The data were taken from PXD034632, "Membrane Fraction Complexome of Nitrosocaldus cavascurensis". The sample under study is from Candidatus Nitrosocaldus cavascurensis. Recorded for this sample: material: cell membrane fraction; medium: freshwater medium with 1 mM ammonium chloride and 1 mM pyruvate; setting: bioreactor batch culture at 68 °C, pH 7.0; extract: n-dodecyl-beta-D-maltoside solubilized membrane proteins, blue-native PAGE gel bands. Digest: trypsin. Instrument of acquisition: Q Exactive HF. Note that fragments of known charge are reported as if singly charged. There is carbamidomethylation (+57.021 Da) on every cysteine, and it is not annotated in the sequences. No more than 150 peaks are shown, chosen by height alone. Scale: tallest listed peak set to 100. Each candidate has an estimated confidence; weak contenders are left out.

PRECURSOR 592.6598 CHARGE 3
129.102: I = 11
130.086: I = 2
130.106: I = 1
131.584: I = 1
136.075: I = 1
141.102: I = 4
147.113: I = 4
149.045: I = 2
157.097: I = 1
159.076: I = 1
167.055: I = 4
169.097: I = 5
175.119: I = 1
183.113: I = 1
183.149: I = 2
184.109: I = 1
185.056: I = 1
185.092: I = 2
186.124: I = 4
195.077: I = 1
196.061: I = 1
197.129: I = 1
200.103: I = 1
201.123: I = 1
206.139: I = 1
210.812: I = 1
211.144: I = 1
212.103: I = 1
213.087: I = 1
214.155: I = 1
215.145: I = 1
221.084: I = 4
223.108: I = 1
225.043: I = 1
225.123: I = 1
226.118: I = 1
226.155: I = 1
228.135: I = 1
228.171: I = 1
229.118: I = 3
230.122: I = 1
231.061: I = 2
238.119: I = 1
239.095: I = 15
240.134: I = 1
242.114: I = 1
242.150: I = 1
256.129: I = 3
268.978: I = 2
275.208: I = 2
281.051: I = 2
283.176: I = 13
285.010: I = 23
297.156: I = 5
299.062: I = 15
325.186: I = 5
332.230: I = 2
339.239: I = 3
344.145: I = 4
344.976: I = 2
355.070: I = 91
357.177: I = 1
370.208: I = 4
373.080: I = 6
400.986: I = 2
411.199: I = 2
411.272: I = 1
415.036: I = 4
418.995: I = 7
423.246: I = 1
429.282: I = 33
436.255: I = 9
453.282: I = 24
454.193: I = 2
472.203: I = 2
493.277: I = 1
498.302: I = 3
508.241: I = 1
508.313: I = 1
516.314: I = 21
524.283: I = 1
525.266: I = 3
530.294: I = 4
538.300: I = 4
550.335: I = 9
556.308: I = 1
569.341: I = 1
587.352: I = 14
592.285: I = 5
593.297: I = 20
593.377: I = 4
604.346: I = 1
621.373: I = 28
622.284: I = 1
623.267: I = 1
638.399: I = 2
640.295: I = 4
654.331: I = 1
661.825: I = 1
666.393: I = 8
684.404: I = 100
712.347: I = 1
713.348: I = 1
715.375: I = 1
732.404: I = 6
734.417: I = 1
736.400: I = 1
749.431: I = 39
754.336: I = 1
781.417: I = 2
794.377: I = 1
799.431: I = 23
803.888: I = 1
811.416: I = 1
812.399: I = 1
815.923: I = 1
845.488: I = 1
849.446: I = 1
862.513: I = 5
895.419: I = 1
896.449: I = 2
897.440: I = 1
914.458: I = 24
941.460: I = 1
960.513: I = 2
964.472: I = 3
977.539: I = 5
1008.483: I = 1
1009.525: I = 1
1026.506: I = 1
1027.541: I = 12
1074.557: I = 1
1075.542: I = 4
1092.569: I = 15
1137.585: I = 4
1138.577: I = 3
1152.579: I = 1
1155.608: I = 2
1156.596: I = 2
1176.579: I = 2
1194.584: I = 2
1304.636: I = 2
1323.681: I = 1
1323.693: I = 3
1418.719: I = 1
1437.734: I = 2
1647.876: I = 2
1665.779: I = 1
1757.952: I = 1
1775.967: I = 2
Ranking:
1. KPINPAQLDDPASPGKK (0.99)
Elemental formula: C78H130N22O25; Calculated mass: 1774.9577 Da; Explained intensity: 67%; Cleavages seen: 16 of 16; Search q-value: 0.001; From protein: YNCE-like beta-propeller domain-containing protein (NCAV_0415, A0A2K5APS5); Location: 494-510; Species: Candidatus Nitrosocaldus; Measured neutral mass: 1774.958 Da
Explained peaks: y1 at 147.113 | y2 at 275.208 | y3 at 332.230 | y4 at 429.282 | y4^2+ at 215.145 | y5 at 516.314 | y6 at 587.352 | y7 at 684.404 | y8 at 799.431 | y9 at 914.458 | y10 at 1027.541 | y11 at 1155.608 | y13 at 1323.693 | y14 at 1437.734 | y16 at 1647.876 | b2 at 226.155 | b3 at 339.239 | b4 at 453.282 | b5 at 550.335 | b6 at 621.373 | b7 at 749.431 | b8 at 862.513 | b9 at 977.539 | b10 at 1092.569 | y1-18 at 129.102 | y1-17 at 130.086 | y4-18 at 411.272 | y5-18 at 498.302 | y6-18 at 569.341 | y7-18 at 666.393 | y8-18 at 781.417 | y9-18 at 896.449 | y10-18 at 1009.525 | y11-18 at 1137.585 | y16-17^2+ at 815.923 | b4-17 at 436.255 | b6-17 at 604.346 | b7-17 at 732.404 | b8-17 at 845.488 | b8-17^2+ at 423.246 | b9-17 at 960.513 | b10-18 at 1074.557 | b10-17 at 1075.542 | a6 at 593.377 | p at 1775.967 | int(PA-28) at 141.102 | int(SP-28) at 157.097 | int(AS) at 159.076 | int(PA) at 169.097 | int(PI-28) at 183.149 | int(NP-28) at 184.109 | int(SP) at 185.092 | int(GK) at 186.124 | int(AQ) at 200.103 | int(LD-28) at 201.123 | int(PI) at 211.144 | int(NP) at 212.103 | int(DP) at 213.087 | int(QL-28) at 214.155 | int(IN) at 228.135 | int(LD) at 229.118 | int(DD) at 231.061 | int(PAS-18) at 238.119 | int(SPG) at 242.114 | int(QL) at 242.150 | int(PAS) at 256.129 | int(PGK) at 283.176 | int(PAQ) at 297.156 | int(PIN) at 325.186 | int(LDD) at 344.145 | int(QLD) at 357.177 | int(SPGK) at 370.208 | int(NPAQ) at 411.199 | int(QLDD) at 472.203 | int(PINPA) at 493.277 | int(PAQLD) at 525.266 | int(PASPGK) at 538.300 | int(PAQLDD) at 640.295 | y1-18 M+1 at 130.106 | int(LD) M+1 at 230.122